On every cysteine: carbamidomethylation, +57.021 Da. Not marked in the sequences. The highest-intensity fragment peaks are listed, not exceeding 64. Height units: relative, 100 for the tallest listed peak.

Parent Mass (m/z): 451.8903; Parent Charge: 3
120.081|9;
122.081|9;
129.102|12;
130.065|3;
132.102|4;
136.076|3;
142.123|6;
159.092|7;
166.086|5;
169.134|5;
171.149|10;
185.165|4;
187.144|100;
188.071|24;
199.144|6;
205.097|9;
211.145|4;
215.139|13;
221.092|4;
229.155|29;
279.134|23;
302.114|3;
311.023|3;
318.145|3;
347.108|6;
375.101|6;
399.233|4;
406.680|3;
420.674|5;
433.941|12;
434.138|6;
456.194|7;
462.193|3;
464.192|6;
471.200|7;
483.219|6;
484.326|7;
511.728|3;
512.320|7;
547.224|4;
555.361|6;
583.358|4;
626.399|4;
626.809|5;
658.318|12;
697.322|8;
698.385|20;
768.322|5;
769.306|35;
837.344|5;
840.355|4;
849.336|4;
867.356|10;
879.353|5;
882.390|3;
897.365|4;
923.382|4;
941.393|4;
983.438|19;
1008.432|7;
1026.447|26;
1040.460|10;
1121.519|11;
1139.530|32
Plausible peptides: {"TIVVSATASDAAPL plus a calcium ion in place of two protons (+37.947 Da), site not determined": "40%"}
Labelled peaks: [(132.102, "y1"), (187.144, "a2"), (211.145, "y2-H2O"), (215.139, "b2"), (229.155, "y2"), (923.382, "y10-H2O"), (941.393, "y10"), (983.438, "b10"), (1040.460, "y11"), (1121.519, "y12-H2O"), (1139.530, "y12")]

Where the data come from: Sample from Caenorhabditis elegans. Enzyme: chymotrypsin.